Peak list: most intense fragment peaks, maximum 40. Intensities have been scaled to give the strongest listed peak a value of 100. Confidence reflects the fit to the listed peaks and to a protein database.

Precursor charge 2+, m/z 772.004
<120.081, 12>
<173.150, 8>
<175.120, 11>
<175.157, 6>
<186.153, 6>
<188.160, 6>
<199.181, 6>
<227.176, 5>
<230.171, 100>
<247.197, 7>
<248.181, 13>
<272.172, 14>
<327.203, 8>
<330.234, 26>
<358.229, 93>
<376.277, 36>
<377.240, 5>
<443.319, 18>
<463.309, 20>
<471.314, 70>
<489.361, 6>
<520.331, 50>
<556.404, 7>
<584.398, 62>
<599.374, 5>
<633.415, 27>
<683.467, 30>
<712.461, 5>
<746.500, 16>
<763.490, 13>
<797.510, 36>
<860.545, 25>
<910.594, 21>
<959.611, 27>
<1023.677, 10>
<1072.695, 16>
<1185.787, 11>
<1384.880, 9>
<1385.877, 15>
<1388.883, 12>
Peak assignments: whole tag (230.171) | b1 (358.229) | b2 (471.314) | b3 (584.398) | y3 (520.331) | y1 (376.277) | b5 (797.510) | b4 (683.467) | y4 (633.415) | y7 (959.611) | a1 (330.234) | y6 (860.545) | b6 (910.594) | y2 (463.309) | a2 (443.319) | y5 (746.500) | y8 (1072.695) | p-NH3^2 (763.490) | y9 (1185.787) | b7 (1023.677) | int. IVN (327.203) | a3 (556.404) | int. II-CO (199.181) | int. II (227.176)
Potential peptides:
  [+229.1629]-QIIVNLLGSK[+229.1629] (prob. 0.99)
Source protein: Synaptojanin-1 (SYNJ1, O43426)
Location: 296-305
Protein's organism: Homo sapiens
Observed mass: 1541.993 Da

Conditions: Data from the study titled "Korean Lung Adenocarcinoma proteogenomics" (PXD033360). The sample material stems from Homo sapiens. Conditions of this sample: material: lung tissue; clinical group: never-smoker lung adenocarcinoma without EGFR or ALK alteration; extract: tryptic peptides, high-pH reversed-phase fraction, global proteome; fraction: 15. For digestion, trypsin was used. Spectra were recorded on Q Exactive using HCD fragmentation.